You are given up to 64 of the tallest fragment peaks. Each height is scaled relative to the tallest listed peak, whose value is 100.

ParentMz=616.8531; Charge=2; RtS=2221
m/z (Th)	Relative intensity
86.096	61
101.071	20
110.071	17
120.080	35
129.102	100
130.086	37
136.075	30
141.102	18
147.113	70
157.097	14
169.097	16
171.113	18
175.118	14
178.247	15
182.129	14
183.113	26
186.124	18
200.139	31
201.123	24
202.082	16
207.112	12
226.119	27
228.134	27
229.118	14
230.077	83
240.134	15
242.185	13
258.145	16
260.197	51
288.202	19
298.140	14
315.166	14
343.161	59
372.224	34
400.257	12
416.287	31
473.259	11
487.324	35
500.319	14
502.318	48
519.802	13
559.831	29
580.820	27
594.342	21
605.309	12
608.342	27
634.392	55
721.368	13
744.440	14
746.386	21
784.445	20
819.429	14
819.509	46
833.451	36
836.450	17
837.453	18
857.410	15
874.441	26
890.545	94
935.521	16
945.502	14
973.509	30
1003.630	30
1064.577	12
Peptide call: NDLAK[+57.0215]FAGVLK
Confidence: fairly confident
Could also be: none
Modified residues: carbamidomethylation on K5
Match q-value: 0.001
Precursor neutral mass: 1231.692 Da
Stretches of unproven order: none
Annotated peaks: 129.102 is y1-18, 890.545 is y8, 230.077 is b2, 147.113 is y1, 86.096 is immonium L/I, 343.161 is b3, 634.392 is y6, 260.197 is y2, 502.318 is y9^2+, 819.509 is y7, 130.086 is y1-17, 120.080 is immonium F, 487.324 is y5, 416.287 is y4, 973.509 is b9, 1003.630 is y9, 559.831 is y10^2+, 228.134 is internal AGV, 608.342 is precursor-17^2+, 874.441 is b8, 201.123 is internal DL-28, 746.386 is b6, 202.082 is a2, 857.410 is b8-17, 229.118 is internal DL, 315.166 is a3, 157.097 is internal GV, 242.185 is y2-18

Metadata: Taxon: Prevotella intermedia ATCC 25611 = DSM 20706. Sample details: strain: ATCC 25611. The protein sample was treated with trypsin for digestion. Instrument | Orbitrap Fusion Lumos.